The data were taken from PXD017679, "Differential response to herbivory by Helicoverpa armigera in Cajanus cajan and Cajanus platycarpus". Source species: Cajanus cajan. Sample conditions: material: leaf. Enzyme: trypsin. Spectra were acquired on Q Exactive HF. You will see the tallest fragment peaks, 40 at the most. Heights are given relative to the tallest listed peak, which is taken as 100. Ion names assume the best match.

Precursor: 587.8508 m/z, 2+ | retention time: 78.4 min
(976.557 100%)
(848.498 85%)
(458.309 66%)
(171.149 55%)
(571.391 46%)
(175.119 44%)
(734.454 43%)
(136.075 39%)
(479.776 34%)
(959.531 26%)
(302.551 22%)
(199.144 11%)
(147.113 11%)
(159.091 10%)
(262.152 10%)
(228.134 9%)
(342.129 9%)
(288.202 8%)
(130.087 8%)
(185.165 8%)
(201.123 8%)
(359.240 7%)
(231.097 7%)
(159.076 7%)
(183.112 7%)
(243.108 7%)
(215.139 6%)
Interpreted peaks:
- 175.119: y1 +R
- 288.202: y2 +I
- 458.309: y4 +GL
- 571.391: y5 +L
- 734.454: y6 +Y
- 848.498: y7 +N
- 976.557: y8 +Q
- 199.144: b2 +VV
- 959.531: y8-NH3
- 171.149: a2
- 228.134: internal VQ
- 243.108: internal QN
- 136.075: imm. Y
Call: VVQNYLGLIR
Reliability: 99%
Mods: none; Elemental formula: C54H91N15O14; Explained intensity: 78%; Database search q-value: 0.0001; Taxon: Cajanus cajan; Neutral mass: 1173.687 Da